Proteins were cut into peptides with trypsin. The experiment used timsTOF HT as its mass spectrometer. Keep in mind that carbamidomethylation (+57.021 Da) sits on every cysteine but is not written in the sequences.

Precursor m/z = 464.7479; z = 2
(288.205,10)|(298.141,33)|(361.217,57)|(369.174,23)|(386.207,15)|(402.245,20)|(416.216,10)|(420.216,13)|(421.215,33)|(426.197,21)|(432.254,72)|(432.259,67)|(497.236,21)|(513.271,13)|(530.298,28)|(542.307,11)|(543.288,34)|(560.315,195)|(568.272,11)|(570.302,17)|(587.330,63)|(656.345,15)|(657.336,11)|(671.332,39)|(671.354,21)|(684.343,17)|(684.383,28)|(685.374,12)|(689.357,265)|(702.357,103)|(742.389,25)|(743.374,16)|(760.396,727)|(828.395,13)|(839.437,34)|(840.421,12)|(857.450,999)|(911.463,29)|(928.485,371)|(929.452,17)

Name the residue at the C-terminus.
R = arginine.

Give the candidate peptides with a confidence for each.
APAEQASVR, very high, 99%

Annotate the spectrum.
  298.141 PAE internal
  361.217 y3
  369.174 b4
  426.197 PAEQ internal
  432.259 y4
  497.236 b5
  542.307 y5-18
  543.288 y5-17
  560.315 y5
  568.272 b6
  671.354 y6-18
  689.357 y6
  742.389 y7-18
  743.374 y7-17
  760.396 y7
  839.437 y8-18
  840.421 y8-17
  857.450 y8
  928.485 parent